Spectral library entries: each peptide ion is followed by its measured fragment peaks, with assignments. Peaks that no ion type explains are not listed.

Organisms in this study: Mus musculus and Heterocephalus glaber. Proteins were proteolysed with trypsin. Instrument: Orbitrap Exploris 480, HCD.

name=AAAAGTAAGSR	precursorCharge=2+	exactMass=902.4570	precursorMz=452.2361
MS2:
115.087 <302> [a2+] 143.081 <542> [b2+] 175.120 <119> [y1+] 214.119 <363> [b3+] 301.155 <142> [y7-H2O++]
336.677 <153> [y8-H2O++] 390.211 <199> [y4+] 461.248 <230> [y5+] 562.295 <283> [y6+] 601.305 <134> [y7-H2O+]
619.318 <999> [y7+] 672.348 <106> [y8-H2O+] 690.353 <847> [y8+] 761.393 <484> [y9+]
$$$$
Probability correct: 0.99

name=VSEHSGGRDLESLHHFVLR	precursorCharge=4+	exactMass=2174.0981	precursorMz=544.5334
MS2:
110.071 <999> [H immonium] 159.113 <118> [a2+] 169.098 <50> [b2-H2O+] 175.119 <150> [y1+] 187.109 <44> [b2+]
267.109 <69> [int EH] 336.204 <544> [y5++] 354.141 <68> [int SEH] 387.272 <171> [y3+] 404.732 <143> [y6++]
465.748 <166> [y16++++] 465.996 <189> [y16++++ iso1] 504.790 <74> [y8++] 519.766 <179> [y18++++] 520.017 <249> [y18++++ iso1]
534.341 <631> [y4+] 574.974 <283> [y15+++] 618.784 <75> [b12-H2O++] 620.661 <328> [y16+++] 627.791 <67> [b12++]
628.296 <73> [b12++ iso1] 663.676 <93> [y17+++] 664.006 <179> [y17+++ iso1] 671.401 <460> [y5+] 692.686 <452> [y18+++]
752.863 <45> [b14++] 808.460 <114> [y6+] 818.441 <91> [y14++] 853.443 <59> [y15-NH3++] 861.956 <278> [y15++]
1367.657 <81> [b13+]
$$$$
Probability correct: 0.99

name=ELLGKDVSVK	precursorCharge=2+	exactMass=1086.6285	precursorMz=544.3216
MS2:
129.103 <831> [y1-H2O+] 130.087 <244> [y1-NH3+] 147.113 <504> [y1+] 171.113 <152> [int LG] 215.140 <999> [a2+]
243.134 <517> [b2+] 246.182 <398> [y2+] 333.212 <194> [y3+] 423.259 <525> [y8++] 432.286 <249> [y4+]
479.804 <233> [y9++] 535.317 <650> [precursor-H2O++] 535.811 <316> [precursor-NH3++] 547.304 <316> [y5+] 638.351 <184> [b6-H2O+]
675.401 <185> [y6+] 732.425 <959> [y7+] 845.512 <767> [y8+]
$$$$
Probability correct: 0.99

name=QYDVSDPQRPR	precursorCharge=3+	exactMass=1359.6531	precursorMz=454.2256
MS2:
112.087 <12> [R-NH3 immonium] 136.076 <123> [Y immonium] 175.119 <23> [y1+] 187.107 <56> [int VS] 215.102 <16> [int DV]
264.135 <37> [a2+] 272.172 <47> [y2+] 274.120 <31> [b2-H2O+] 275.102 <44> [b2-NH3+] 318.683 <99> [y5-NH3++]
327.196 <999> [y5++] 382.220 <11> [int PQR] 384.710 <16> [y6++] 389.146 <52> [b3-H2O+] 390.130 <39> [b3-NH3+]
411.247 <15> [y3-NH3+] 428.225 <220> [y7++] 448.222 <121> [precursor-H2O+++] 477.759 <166> [y8++] 488.216 <22> [b4-H2O+]
526.268 <19> [y9-H2O++] 535.274 <273> [y9++] 539.306 <22> [y4-NH3+] 556.330 <13> [y4+] 575.250 <12> [b5-H2O+]
616.805 <41> [y10++] 636.359 <49> [y5-NH3+] 653.385 <27> [y5+] 690.273 <110> [b6-H2O+] 838.423 <20> [y7-NH3+]
$$$$
Probability correct: 0.99

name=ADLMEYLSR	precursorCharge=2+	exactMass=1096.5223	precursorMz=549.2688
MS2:
112.087 <16> [R-NH3 immonium] 136.076 <27> [Y immonium] 158.093 <19> [y1-NH3+] 159.077 <81> [a2+] 175.119 <112> [y1+]
187.072 <132> [b2+] 201.124 <74> [int LS] 229.119 <36> [int DL] 245.128 <104> [y2-NH3+] 261.091 <64> [int ME]
262.151 <96> [y2+] 272.163 <32> [a3+] 293.114 <36> [int EY] 300.156 <224> [b3+] 358.205 <30> [y3-NH3+]
375.237 <116> [y3+] 424.153 <48> [int MEY] 431.193 <17> [b4+] 521.273 <17> [y4-NH3+] 538.299 <474> [y4+]
649.334 <117> [y5-H2O+] 650.315 <33> [y5-NH3+] 667.341 <999> [y5+] 798.382 <864> [y6+] 911.470 <241> [y7+]
$$$$
Probability correct: 0.99